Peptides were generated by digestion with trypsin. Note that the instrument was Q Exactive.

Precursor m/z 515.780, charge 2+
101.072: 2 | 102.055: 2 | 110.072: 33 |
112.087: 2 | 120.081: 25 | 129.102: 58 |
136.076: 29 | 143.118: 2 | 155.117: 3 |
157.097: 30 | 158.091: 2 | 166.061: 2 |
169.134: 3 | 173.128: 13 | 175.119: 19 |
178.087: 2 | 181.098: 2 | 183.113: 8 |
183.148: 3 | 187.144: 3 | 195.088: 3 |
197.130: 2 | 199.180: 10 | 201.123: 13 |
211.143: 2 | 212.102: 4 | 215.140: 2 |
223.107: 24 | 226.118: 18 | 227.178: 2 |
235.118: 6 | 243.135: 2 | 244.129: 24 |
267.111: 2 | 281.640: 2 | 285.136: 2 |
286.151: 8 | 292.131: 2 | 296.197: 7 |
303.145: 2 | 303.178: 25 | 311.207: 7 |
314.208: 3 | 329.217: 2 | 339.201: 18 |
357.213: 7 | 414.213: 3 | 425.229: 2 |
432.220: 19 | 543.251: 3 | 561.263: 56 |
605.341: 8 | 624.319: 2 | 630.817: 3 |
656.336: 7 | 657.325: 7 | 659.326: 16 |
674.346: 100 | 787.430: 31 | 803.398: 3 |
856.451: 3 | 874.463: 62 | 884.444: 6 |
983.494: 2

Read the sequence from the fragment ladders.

For the precursor at m/z 515.780 in charge state 2+, the neutral mass is 1029.545 Da.

In the y series, reading runs from the C-terminus and begins at water plus a proton (19.018):
y1 175.119: +156.101 = R
y2 303.178: +128.059 = Q
y3 432.220: +129.042 = E
y4 561.263: +129.043 = E
y5 674.346: +113.083 = L/I
y6 787.430: +113.084 = L/I
y7 874.463: +87.033 = S
From the final y ion to the full peptide (MH+): 156.09 = a gap (could be R, or G + V, in either order)

b-ion series, N-terminus onward, starting at 1.007 (a proton):
b? 157.097: +156.090 = a gap (could be R, or G + V, in either order)
b? 244.129: +87.032 = S
b? 357.213: +113.084 = L/I

The steps fix [156.090]SLLEEQR, where a mass stands for residues that they leave open. Each L may be isoleucine.

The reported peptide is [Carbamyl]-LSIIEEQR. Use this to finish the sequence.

156.090 Da is [Carbamyl]-L, whose residues add up to 156.090.
Whole peptide: calculated 1029.545 Da, measured 1029.545.

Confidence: 90%
Labelled peaks:
y1 175.119
y2 303.178
y3 432.220
y4 561.263
y5 674.346
y6 787.430
y7 874.463
b1 157.097
b2 244.129
b3 357.213
y1-NH3 158.091
y2-NH3 286.151
y3-H2O 414.213
y4-H2O 543.251
y5-H2O 656.336
y5-NH3 657.325
b2-H2O 226.118
b3-H2O 339.201
a1 129.102
a3 329.217
internal-SI-CO 173.128
internal-SI-H2O 183.113
internal-SI 201.123
internal-IE-CO 215.140
internal-IE 243.135
internal-SII-H2O 296.197
internal-SII 314.208
imm. Q 101.072
imm. E 102.055
imm. R-NH3 112.087